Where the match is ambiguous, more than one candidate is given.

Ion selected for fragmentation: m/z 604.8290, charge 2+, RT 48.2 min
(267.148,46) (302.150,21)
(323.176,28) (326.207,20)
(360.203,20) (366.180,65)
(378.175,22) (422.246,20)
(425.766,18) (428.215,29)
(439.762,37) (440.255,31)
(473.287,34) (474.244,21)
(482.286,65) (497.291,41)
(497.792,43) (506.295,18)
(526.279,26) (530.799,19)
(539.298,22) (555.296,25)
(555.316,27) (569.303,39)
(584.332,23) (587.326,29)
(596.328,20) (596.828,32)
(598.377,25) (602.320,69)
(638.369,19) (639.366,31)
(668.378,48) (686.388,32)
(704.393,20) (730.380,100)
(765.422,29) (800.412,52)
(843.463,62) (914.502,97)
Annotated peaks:
360.203,y3
473.287,y4
602.320,y5
730.380,y6
843.463,y7
914.502,y8
366.180,b3
267.148,a2
428.215,ELAN internal
Interpretation: FFALQELANR
Estimated confidence: 99%
Calculated mass: 1207.6350 Da
Precursor error: +7.0 ppm
Bonds covered: 6 of 9
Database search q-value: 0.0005
Observed mass: 1207.643 Da
Order not fixed by the main ion series: A8-R10

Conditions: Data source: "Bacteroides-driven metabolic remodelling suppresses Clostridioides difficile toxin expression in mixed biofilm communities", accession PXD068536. This one is from Phocaeicola dorei CL02T00C15. The sample: strain: CL02T00C15; medium: SAB+ broth. Digestion was done with trypsin. Instrument | timsTOF Pro.